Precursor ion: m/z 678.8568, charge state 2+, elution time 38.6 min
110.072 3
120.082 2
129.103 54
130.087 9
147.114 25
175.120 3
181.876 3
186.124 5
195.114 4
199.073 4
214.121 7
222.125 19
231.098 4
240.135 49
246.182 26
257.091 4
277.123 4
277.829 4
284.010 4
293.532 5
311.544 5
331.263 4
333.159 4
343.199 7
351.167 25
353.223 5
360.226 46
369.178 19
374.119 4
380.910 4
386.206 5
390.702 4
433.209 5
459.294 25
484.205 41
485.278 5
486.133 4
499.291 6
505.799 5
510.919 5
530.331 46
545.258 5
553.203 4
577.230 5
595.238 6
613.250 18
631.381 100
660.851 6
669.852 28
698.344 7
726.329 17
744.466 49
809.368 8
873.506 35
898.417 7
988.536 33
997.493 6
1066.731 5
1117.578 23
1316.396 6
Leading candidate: (pyro)-QKEDELTAVNVK
Probability: 0.99
Alternatives: n/a
Modifications: cyclisation to pyroglutamate on the N-terminus
Molecular formula: C58H97N15O22
Calculated monoisotopic mass: 1355.6933 Da
Bonds covered: 10 of 11
From protein: Mediator of RNA polymerase II transcription subunit 12-like protein (MED12L, Q86YW9)
Species: Homo sapiens
Measured neutral mass: 1355.699 Da
Peak labels:
mz,ion
631.381,y_6
129.103,y_1-H2O
240.135,b_2
744.466,y_7
530.331,y_5
360.226,y_3
484.205,b_4
873.506,y_8
988.536,y_9
669.852,parent-H2O 2+
246.182,y_2
351.167,b_3-H2O
147.114,y_1
459.294,y_4
1117.578,y_10
222.125,b_2-H2O
369.178,b_3
613.250,b_5
726.329,b_6
130.087,y_1-NH3
809.368,b_7-H2O
898.417,b_8
343.199,y_3-NH3
214.121,int(VN)
698.344,a_6
595.238,b_5-H2O
997.493,b_9
386.206,int(TAVN)
186.124,int(VN-CO)
374.119,int(EDE)

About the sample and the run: Sample species: Homo sapiens. Protease for the digest: trypsin. Fragmentation | HCD.